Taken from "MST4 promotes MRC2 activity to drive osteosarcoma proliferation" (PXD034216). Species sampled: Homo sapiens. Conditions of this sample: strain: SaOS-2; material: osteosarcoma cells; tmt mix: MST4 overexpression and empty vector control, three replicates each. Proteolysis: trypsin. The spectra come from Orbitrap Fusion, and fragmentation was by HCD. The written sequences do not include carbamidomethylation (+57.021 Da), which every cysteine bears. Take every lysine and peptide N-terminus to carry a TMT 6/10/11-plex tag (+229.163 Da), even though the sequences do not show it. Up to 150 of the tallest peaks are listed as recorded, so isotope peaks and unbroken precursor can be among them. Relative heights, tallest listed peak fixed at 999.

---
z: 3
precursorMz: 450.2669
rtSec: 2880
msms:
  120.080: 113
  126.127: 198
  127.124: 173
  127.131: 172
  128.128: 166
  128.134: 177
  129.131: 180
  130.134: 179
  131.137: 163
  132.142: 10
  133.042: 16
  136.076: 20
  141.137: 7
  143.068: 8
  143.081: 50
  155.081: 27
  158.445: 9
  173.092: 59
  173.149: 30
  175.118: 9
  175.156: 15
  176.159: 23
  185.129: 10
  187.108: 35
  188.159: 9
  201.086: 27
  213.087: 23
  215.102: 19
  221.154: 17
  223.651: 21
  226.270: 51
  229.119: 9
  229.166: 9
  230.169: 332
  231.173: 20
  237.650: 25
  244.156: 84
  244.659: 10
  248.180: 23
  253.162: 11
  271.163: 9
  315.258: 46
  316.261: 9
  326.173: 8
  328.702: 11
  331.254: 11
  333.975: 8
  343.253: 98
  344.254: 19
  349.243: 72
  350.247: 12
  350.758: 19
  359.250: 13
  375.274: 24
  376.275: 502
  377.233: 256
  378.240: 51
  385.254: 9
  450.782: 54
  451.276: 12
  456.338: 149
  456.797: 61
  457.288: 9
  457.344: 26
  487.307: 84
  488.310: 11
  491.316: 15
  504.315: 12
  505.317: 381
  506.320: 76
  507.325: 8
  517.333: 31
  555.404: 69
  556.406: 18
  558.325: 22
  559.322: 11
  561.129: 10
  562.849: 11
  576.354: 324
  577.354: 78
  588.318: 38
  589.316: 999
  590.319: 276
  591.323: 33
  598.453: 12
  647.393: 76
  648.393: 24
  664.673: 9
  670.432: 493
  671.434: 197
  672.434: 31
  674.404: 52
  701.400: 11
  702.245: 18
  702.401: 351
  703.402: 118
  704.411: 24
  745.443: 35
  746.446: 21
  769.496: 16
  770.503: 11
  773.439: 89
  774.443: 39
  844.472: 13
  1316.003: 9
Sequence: FPDLAAEK (confidence 99%)
Chemical formula: C57[13C]8H103N11[15N]2O17
Theoretical neutral mass: 1347.7804 Da
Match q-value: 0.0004
Measured neutral mass: 1347.779 Da
Stretches of unproven order: F1-D3
Peak assignments: 120.080 F immonium; 126.127 tag reporter; 127.124 tag reporter; 127.131 tag reporter; 128.128 tag reporter; 128.134 tag reporter; 129.131 tag reporter; 130.134 tag reporter; 131.137 tag reporter; 132.142 tag reporter M+1; 143.081 internal AA; 173.092 internal AE-CO; 185.129 internal LA; 201.086 internal AE; 213.087 internal PD; 229.119 internal DL; 230.169 intact tag; 231.173 intact tag M+1; 244.156 y2-H2O^2; 244.659 y2-H2O^2 M+1; 253.162 y2^2; 349.243 a1; 350.247 a1 M+1; 359.250 y1-NH3; 376.275 y1; 487.307 y2-H2O; 488.310 y2-H2O M+1; 505.317 y2; 506.320 y2 M+1; 507.325 y2 M+2; 576.354 y3; 577.354 y3 M+1; 589.316 b3; 590.319 b3 M+1; 591.323 b3 M+2; 647.393 y4; 648.393 y4 M+1; 674.404 a4; 702.401 b4; 703.402 b4 M+1; 704.411 b4 M+2; 745.443 a5; 746.446 a5 M+1; 773.439 b5; 774.443 b5 M+1; 844.472 b6